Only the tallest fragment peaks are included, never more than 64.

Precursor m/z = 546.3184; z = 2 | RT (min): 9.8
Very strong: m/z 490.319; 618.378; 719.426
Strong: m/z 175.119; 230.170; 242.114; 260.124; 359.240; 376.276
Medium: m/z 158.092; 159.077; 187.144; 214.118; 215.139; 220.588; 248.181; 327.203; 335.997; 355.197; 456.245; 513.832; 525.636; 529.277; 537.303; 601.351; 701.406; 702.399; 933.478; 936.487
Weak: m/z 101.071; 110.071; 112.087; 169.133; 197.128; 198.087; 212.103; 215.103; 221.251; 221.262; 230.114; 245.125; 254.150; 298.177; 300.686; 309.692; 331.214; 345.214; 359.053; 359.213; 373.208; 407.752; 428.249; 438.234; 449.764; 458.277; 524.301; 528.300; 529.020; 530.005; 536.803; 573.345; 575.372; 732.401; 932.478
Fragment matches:
| m/z | ion |
|---|---|
| 376.28 | y1 |
| 490.32 | y2 |
| 618.38 | y3 |
| 719.43 | y4 |
| 159.08 | b2 |
| 260.12 | b3 |
| 373.21 | b4 |
| 601.35 | y3-NH3 |
| 702.40 | y4-NH3 |
| 407.75 | y5-H2O++ |
| 458.28 | y6-H2O++ |
| 242.11 | b3-H2O |
| 355.20 | b4-H2O |
| 456.25 | b5-H2O |
| 345.21 | a4 |
| 187.14 | int(TL-CO) |
| 197.13 | int(TL-H2O) |
| 212.10 | int(TQ-H2O) |
| 215.14 | int(TL) |
| 230.11 | int(TQ) |
| 101.07 | Q immonium |
| 230.17 | intact tag |
Leading candidate: TGTLTQNK[TMT6plex]
Probability: 99%
Molecular formula: C43[13C]4H83N12[15N]O16
Precursor error: +3.4 ppm
Backbone bonds with an ion: 6 of 7
Order not fixed by the main ion series: T1-G2

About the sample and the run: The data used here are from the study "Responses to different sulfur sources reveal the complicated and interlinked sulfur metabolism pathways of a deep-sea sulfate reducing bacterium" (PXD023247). organism=Oceanidesulfovibrio marinus. Sample conditions: run type: fraction series; strain: CS1; material: cells. The protease here was trypsin. Note that the data were acquired on Q Exactive Plus with HCD fragmentation.